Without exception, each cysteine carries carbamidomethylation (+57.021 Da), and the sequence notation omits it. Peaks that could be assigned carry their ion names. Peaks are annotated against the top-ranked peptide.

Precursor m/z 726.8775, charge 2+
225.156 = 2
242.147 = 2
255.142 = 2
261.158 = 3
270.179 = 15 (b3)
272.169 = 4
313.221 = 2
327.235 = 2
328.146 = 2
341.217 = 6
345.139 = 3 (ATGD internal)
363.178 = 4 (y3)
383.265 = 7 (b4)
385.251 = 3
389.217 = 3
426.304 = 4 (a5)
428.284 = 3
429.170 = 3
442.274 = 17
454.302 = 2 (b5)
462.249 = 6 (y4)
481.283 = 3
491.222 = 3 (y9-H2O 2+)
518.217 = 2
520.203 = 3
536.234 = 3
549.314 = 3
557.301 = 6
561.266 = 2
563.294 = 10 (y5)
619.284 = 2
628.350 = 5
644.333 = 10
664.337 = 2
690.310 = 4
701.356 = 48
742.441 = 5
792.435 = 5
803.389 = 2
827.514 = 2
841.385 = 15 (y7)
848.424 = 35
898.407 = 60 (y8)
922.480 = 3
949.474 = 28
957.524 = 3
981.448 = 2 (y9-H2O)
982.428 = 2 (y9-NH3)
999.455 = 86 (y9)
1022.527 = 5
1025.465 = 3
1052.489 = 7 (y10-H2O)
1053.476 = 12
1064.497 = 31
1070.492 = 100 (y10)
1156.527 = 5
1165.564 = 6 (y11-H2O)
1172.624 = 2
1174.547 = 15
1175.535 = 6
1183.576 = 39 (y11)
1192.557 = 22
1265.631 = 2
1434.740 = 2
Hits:
1. GIVIATGDYTVMGR (confidence 0.99)
Modifications: none
Formula: C63H105N17O20S
Monoisotopic mass: 1451.7442 Da
Share of listed intensity explained: 52%
Cleavages seen: 8 of 13
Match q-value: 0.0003
Protein's organism: Mus musculus
Observed mass: 1451.740 Da
Order not shown by the fragments: G1-V3, D8-Y9, M12-R14

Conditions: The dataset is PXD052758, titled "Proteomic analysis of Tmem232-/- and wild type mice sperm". The biological material was derived from Mus musculus. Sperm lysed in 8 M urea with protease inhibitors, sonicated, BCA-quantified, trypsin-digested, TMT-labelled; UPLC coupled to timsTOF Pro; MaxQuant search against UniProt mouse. Conditions of this sample: material: sperm from caudal epididymis; time: 8 weeks old; multiplexed genotypes: Tmem232 knockout and wild type. The proteins were cleaved with trypsin. Instrument: timsTOF Pro. Fragment peaks have been charge-reduced to 1+ wherever their charge could be determined.